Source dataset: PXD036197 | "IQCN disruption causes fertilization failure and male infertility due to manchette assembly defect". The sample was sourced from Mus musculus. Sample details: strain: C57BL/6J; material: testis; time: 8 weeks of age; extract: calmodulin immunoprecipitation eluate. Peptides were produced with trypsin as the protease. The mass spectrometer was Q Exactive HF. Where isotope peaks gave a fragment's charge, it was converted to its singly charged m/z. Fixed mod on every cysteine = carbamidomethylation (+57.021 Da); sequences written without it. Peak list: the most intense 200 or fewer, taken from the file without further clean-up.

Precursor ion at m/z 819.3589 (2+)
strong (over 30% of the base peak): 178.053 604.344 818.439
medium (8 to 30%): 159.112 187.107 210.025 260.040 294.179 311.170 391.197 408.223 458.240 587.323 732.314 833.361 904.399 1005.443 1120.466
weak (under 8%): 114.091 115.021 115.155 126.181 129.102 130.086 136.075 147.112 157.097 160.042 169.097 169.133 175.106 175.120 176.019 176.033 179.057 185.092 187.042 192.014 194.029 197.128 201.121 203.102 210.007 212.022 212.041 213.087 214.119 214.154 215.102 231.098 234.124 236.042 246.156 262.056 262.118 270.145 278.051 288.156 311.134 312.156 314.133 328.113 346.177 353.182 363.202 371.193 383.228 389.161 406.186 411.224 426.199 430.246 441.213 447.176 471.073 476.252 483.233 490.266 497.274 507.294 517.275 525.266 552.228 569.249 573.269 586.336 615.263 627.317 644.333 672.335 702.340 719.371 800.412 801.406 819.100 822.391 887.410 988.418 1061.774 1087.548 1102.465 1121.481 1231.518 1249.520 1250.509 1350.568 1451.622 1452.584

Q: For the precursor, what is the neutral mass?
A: M = (m/z − 1.00728) × 2 = 1636.703 Da.

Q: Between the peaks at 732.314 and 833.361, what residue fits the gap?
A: The observed gap, 101.047, agrees with the residue mass of threonine (T), 101.048.

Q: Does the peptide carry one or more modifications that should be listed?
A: No modification to report.

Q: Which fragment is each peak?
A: 175.120 y1 +R, 246.156 y2 +A, 406.186 y3 +C, 569.249 y4 +Y, 732.314 y5 +Y, 833.361 y6 +T, 904.399 y7 +A, 1005.443 y8 +T, 1120.466 y9 +D, 1249.520 y10 +E, 1350.568 y11 +T, 1451.622 y12 +T, 187.107 b2 +SV, 288.156 b3 +T, 389.161 y3-NH3, 552.228 y4-NH3, 988.418 y8-NH3, 1102.465 y9-H2O, 1231.518 y10-H2O, 169.097 b2-H2O, 270.145 b3-H2O, 371.193 b4-H2O, 615.263 b6-H2O, 159.112 a2, 136.075 Imm-Y

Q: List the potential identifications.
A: SVTTEDTATYYCAR 99%

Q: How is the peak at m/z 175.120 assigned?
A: m/z 175.120 is assigned as y1, that is, the last residue (R), charge 1+.

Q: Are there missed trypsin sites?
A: No missed cleavages.